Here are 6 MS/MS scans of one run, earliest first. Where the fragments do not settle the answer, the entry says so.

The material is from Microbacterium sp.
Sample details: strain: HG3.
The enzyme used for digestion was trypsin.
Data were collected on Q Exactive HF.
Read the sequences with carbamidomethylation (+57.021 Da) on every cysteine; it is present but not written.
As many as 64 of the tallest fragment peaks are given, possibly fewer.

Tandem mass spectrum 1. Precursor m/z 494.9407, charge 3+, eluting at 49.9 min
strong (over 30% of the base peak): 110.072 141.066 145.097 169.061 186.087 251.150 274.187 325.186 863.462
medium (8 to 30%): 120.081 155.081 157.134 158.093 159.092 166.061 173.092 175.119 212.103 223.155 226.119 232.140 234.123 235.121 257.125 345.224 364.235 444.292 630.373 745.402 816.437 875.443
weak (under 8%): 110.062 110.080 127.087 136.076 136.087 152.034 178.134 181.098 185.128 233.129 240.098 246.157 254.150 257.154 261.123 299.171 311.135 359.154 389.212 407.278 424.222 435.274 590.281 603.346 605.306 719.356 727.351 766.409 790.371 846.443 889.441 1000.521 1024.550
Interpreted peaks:
175.119 → y1
274.187 → y2
389.212 → y3
603.346 → y5
766.409 → y6
863.462 → y7
1000.521 → y8
186.087 → b2
257.125 → b3
846.443 → y7-NH3
169.061 → b2-NH3
240.098 → b3-NH3
158.093 → a2
157.134 → int. AI-CO
185.128 → int. AI
223.155 → int. LH-CO
233.129 → int. PY-CO
235.121 → int. HP
251.150 → int. LH
261.123 → int. PY
299.171 → int. NAI
364.235 → int. ILH
435.274 → int. AILH
590.281 → int. PYTLD
110.072 → Imm-H
136.076 → Imm-Y
Peptide matches:
1. ANAILHPYTLDVR [99%]
Bond coverage: 9 of 12 | Precursor neutral mass: 1481.800 Da

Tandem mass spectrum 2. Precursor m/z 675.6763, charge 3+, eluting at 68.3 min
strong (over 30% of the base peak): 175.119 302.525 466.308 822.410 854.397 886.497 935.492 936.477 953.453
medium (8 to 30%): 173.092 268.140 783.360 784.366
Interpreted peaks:
175.119 → y1
783.360 → y5
854.397 → y6
268.140 → b2
822.410 → b7
935.492 → b8
Peptide matches:
1. [Gln->pyro-Glu]-QRPLSEQIHVAWYCVR [90%]
Bond coverage: 6 of 15 | Precursor neutral mass: 2024.007 Da

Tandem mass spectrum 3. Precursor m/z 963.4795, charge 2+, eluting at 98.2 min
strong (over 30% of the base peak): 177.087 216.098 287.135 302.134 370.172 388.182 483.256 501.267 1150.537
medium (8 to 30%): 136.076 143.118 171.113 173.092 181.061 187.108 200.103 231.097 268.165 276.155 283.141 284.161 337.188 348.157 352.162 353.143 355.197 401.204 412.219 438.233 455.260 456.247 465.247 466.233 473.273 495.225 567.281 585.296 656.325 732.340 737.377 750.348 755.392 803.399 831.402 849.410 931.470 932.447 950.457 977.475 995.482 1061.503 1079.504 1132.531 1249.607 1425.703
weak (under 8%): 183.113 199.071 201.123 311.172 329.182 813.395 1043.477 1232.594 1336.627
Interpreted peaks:
177.087 → y2
276.155 → y3
931.470 → y10
216.098 → b2
287.135 → b3
388.182 → b4
501.267 → b5
995.482 → b9
329.182 → y4-H2O
199.071 → b2-NH3
370.172 → b4-H2O
483.256 → b5-H2O
977.475 → b9-H2O
1132.531 → b11-NH3
1232.594 → b12-H2O
473.273 → a5
143.118 → int. AV-CO
171.113 → int. AV
173.092 → int. AT
183.113 → int. TV-H2O
187.108 → int. VS
200.103 → int. QA
201.123 → int. TV
231.097 → int. TE
302.134 → int. TEA
348.157 → int. PSY
355.197 → int. GPTV
401.204 → int. VTEA
495.225 → int. PSYF
136.076 → Imm-Y
Peptide matches:
1. SQATLPSYFGPTVTEAVSA [90%]
Bond coverage: 7 of 18 | Precursor neutral mass: 1924.944 Da

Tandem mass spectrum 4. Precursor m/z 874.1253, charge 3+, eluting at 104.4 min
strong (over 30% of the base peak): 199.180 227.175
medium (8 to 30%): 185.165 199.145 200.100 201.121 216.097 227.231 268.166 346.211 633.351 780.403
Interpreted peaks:
633.351 → y7
780.403 → y8
199.145 → b2
346.211 → b3
201.121 → y2-NH3
216.097 → int. SAG
268.166 → int. GPL
Peptide matches:
1. VVFTTSAGVHGGPLAEFAVFGVMAGAK [60%]
Precursor neutral mass: 2619.354 Da

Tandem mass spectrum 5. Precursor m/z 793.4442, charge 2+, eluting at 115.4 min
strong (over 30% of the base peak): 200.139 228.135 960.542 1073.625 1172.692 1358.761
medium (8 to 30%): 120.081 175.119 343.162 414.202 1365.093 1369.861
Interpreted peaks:
175.119 → y1
960.542 → y8
1073.625 → y9
1172.692 → y10
1358.761 → y12
228.135 → b2
343.162 → b3
414.202 → b4
200.139 → a2
Peptide matches:
1. NLDAVLSETELLLR [90%]
Bond coverage: 6 of 13 | Precursor neutral mass: 1584.874 Da

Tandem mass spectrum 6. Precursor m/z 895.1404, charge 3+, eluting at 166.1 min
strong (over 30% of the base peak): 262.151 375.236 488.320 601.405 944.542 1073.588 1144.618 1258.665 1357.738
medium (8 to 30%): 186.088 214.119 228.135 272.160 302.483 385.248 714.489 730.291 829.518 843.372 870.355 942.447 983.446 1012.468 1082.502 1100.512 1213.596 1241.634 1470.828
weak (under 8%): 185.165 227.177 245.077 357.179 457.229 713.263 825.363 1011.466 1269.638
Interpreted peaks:
262.151 → y2
375.236 → y3
488.320 → y4
601.405 → y5
714.489 → y6
829.518 → y7
944.542 → y8
1073.588 → y9
1144.618 → y10
1258.665 → y11
1357.738 → y12
1470.828 → y13
228.135 → b2
357.179 → b3
730.291 → b6
843.372 → b7
942.447 → b8
1100.512 → b10
1213.596 → b11
1241.634 → y11-NH3
713.263 → b6-NH3
825.363 → b7-H2O
1011.466 → b9-H2O
1082.502 → b10-H2O
186.088 → int. NA
214.119 → int. VN
227.177 → int. LL
245.077 → int. ED
272.160 → int. SAL
385.248 → int. SALL
457.229 → int. DELV
1012.468 → b9-H2O M+1
Peptide matches:
1. LNEEDELVSALLVNAEDDILLISR [99%]
Bond coverage: 18 of 23 | Precursor neutral mass: 2682.399 Da